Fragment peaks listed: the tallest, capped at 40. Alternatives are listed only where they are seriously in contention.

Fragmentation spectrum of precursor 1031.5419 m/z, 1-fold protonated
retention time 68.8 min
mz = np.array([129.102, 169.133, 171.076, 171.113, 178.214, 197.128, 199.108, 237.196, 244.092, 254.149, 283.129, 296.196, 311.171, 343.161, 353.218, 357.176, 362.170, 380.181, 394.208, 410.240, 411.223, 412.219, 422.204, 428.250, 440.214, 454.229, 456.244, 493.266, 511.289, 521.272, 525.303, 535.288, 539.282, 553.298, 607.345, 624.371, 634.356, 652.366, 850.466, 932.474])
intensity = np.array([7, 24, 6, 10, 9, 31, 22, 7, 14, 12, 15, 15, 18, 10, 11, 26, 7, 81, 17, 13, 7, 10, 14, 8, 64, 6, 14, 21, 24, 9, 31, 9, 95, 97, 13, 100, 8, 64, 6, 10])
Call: VPVGGELPTY, probability 99%
Chemical formula: C48H74N10O15; Theoretical neutral mass: 1030.5335 Da; Mass error: +1.1 ppm; Organism: Homo sapiens; Measured neutral mass: 1030.535 Da; Stretches of unproven order: none
Fragment annotation: 169.13 -> a2 | 171.11 -> int. PT-CO | 197.13 -> b2 | 199.11 -> int. PT | 244.09 -> int. GGE | 254.15 -> int. PVG | 283.13 -> y2 | 296.20 -> b3 | 311.17 -> int. PVGG | 343.16 -> int. VGGE | 353.22 -> b4 | 357.18 -> int. GGEL | 362.17 -> y3-H2O | 380.18 -> y3 | 410.24 -> b5 | 440.21 -> int. PVGGE | 493.27 -> y4 | 511.29 -> a6 | 521.27 -> b6-H2O | 539.28 -> b6 | 553.30 -> int. PVGGEL | 624.37 -> a7 | 634.36 -> b7-H2O | 652.37 -> b7 | 850.47 -> b9 | 932.47 -> y9

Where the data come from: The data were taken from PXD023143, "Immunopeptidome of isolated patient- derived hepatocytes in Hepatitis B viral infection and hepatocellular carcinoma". The analysed material came from Homo sapiens. Take into account that no protease digestion was applied to these peptides. Precursors were fragmented using HCD; instrument: Orbitrap Fusion Lumos.